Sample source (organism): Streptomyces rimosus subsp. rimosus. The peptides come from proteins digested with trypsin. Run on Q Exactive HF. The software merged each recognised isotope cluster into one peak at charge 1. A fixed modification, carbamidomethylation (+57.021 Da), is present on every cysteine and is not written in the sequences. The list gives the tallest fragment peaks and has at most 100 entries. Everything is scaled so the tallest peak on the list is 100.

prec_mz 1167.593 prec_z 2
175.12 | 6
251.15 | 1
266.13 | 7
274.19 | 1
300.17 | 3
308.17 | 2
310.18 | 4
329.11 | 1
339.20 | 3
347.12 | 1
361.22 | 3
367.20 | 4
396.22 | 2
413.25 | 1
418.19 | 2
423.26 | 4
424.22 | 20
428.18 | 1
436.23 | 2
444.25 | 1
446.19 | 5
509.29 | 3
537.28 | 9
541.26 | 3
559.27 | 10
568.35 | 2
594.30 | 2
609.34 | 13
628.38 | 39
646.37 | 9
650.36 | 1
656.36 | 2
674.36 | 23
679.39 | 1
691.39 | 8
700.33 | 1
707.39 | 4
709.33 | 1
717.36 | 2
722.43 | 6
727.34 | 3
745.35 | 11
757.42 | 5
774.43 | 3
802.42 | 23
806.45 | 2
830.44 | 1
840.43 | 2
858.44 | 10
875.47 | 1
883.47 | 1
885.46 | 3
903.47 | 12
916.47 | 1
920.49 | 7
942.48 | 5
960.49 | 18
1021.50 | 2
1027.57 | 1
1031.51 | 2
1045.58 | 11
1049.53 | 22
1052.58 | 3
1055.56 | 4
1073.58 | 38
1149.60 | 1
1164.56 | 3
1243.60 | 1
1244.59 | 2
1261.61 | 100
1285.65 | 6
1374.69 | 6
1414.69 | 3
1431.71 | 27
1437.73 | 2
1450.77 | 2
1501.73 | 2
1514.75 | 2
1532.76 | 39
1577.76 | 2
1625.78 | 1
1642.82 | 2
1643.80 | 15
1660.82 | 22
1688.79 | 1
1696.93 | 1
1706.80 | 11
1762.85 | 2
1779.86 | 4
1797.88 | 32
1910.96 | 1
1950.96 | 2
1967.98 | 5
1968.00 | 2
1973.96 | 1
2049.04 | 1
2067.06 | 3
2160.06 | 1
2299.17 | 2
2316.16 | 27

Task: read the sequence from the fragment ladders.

At charge 2+, a precursor m/z of 1167.593 gives a neutral mass of 2333.171 Da.

y series, read from the C-terminus, beginning at water plus a proton (19.018):
y1 175.12: +156.10 = R
y2 274.19: +99.07 = V
y3 361.22: +87.03 = S
y? 628.38: +267.16 = a stretch of undetermined residues
y? 757.42: +129.04 = E
y? 920.49: +163.07 = Y
y? 1049.53: +129.04 = E
y? 1164.56: +115.03 = D
y? 1261.61: +97.05 = P
y? 1374.69: +113.08 = L/I
y? 1431.71: +57.02 = G
y? 1532.76: +101.05 = T
y? 1660.82: +128.06 = Q
y? 1797.88: +137.06 = H
y? 1910.96: +113.08 = L/I
y? 1967.98: +57.02 = G
y? 2067.06: +99.08 = V
Subtracting the last y ion from MH+: 267.12 = a stretch of undetermined residues

b fragments, read from the N-terminus, starting with one proton (1.007):
b? 367.20: +366.19 = a stretch of undetermined residues
b? 424.22: +57.02 = G
b? 674.36: +250.14 = possibly H + L/I
b? 802.42: +128.06 = Q
b? 903.47: +101.05 = T
b? 960.49: +57.02 = G
b? 1073.58: +113.09 = L/I
b? 1285.65: +212.07 = possibly D + P
b? 1414.69: +129.04 = E
b? 1577.76: +163.07 = Y
b? 1706.80: +129.04 = E
b? 1973.96: +267.16 = a stretch of undetermined residues
b? 2160.06: +186.10 = possibly S + V
MH+ - H2O - last b ion: 156.11 = R

These steps get as far as <267.12>VGLHQTGLPDEYE<267.16>SVR, leaving the gaps open. Mass does not tell L from I, so L stands for either.

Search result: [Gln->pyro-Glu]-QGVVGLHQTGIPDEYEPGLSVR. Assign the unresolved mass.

The gap of 267.12 is [Gln->pyro-Glu]-QGV, calculated 267.122.
The gap of 267.16 is PGL, calculated 267.158.
Total: 2333.165 Da calculated, 2333.171 Da from the precursor.

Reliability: 99%
Peak labels: 175.12 [y1], 251.15 [internal LH], 266.13 [internal HQ], 274.19 [y2], 308.17 [internal GLH], 339.20 [a4], 361.22 [y3], 367.20 [b4], 396.22 [a5], 424.22 [b5], 436.23 [internal GLHQ], 628.38 [y6], 646.37 [a7], 656.36 [b7-H2O], 674.36 [b7], 757.42 [y7], 774.43 [a8], 802.42 [b8], 875.47 [a9], 885.46 [b9-H2O], 903.47 [b9], 920.49 [y8], 942.48 [b10-H2O], 960.49 [b10], 1031.51 [y9-H2O], 1045.58 [a11], 1049.53 [y9], 1055.56 [b11-H2O], 1073.58 [b11], 1164.56 [y10], 1243.60 [y11-H2O], 1244.59 [y11-NH3], 1261.61 [y11], 1285.65 [b13], 1374.69 [y12], 1414.69 [b14], 1431.71 [y13], 1514.75 [y14-H2O], 1532.76 [y14], 1577.76 [b15], 1642.82 [y15-H2O], 1643.80 [y15-NH3], 1660.82 [y15], 1688.79 [b16-H2O], 1706.80 [b16], 1779.86 [y16-H2O], 1797.88 [y16], 1910.96 [y17], 1950.96 [y18-NH3], 1967.98 [y18], 1973.96 [b19], 2049.04 [y19-H2O], 2067.06 [y19], 2160.06 [b21]